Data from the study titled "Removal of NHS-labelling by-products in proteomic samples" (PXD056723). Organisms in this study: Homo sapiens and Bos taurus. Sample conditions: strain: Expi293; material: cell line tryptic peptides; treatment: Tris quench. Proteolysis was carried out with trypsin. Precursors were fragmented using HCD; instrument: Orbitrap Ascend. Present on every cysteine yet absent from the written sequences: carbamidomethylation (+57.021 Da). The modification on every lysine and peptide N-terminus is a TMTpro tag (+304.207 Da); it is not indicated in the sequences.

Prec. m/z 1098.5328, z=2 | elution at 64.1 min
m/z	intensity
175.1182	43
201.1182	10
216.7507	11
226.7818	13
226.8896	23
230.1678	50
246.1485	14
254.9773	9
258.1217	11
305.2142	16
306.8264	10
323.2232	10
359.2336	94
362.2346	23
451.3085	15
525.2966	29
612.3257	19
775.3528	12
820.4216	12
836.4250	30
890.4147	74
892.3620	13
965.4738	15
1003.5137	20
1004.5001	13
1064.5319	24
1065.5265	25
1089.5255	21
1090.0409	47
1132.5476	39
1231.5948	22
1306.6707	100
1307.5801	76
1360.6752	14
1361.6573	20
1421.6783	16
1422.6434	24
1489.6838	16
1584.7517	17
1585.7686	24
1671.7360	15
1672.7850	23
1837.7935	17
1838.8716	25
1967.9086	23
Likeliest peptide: GYSYDLEVEQAYDLAR
How sure: 0.99
Modifications: only the fixed ones
Intensity explained: 61%
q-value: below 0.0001
Organism: Homo sapiens
Measured neutral mass: 2195.051 Da
Residues the ladder does not order: Q10-D13, L14-A15
Matched peaks: y1 (175.1182) | y3 (359.2336) | y7 (836.4250) | y8 (965.4738) | y9 (1064.5319) | y11 (1306.6707) | y12 (1421.6783) | y13 (1584.7517) | b1 (362.2346) | b2 (525.2966) | b3 (612.3257) | b5 (890.4147) | b6 (1003.5137) | b7 (1132.5476) | b8 (1231.5948) | b9 (1360.6752) | p-H2O^2 (1089.5255) | p-NH3^2 (1090.0409) | intact tag (305.2142) | y9+i (1065.5265) | y13+i (1585.7686)